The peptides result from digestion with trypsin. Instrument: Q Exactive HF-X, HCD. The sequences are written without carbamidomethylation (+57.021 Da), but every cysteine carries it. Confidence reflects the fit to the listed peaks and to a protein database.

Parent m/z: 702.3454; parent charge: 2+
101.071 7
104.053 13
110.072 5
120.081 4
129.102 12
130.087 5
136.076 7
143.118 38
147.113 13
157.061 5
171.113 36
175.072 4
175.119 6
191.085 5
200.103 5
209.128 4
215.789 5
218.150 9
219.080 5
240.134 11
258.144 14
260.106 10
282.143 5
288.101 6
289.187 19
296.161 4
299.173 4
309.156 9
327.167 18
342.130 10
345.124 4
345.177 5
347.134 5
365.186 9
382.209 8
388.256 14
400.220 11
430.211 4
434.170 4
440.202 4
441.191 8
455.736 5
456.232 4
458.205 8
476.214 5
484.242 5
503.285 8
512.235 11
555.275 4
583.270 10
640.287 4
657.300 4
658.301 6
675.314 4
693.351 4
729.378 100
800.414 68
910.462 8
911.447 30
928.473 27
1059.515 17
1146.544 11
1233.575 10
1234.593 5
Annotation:
147.113	y1 +K
218.150	y2 +A
289.187	y3 +A
388.256	y4 +V
503.285	y5 +D
729.378	y7 +PE
800.414	y8 +A
928.473	y9 +Q
1059.515	y10 +M
1146.544	y11 +S
1233.575	y12 +S
171.113	b2 +GL
258.144	b3 +S
345.177	b4 +S
476.214	b5 +M
675.314	b7 +QA
129.102	y1-H2O
130.087	y1-NH3
910.462	y9-H2O
911.447	y9-NH3
455.736	y9-H2O++
456.232	y9-NH3++
240.134	b3-H2O
327.167	b4-H2O
458.205	b5-H2O
657.300	b7-H2O
143.118	a2
157.061	internal-SS-H2O
175.072	internal-SS
191.085	internal-SM-CO
200.103	internal-QA
219.080	internal-SM
260.106	internal-MQ
342.130	internal-PED
434.170	internal-SSMQ
512.235	internal-PEDVA
583.270	internal-PEDVAA
101.071	imm. Q
104.053	imm. M
Sequence: GLSSMQAPEDVAAK [confident, 99%]
Elemental formula: C58H98N16O22S
Calculated monoisotopic mass: 1402.6762 Da
Error: +0.0 ppm
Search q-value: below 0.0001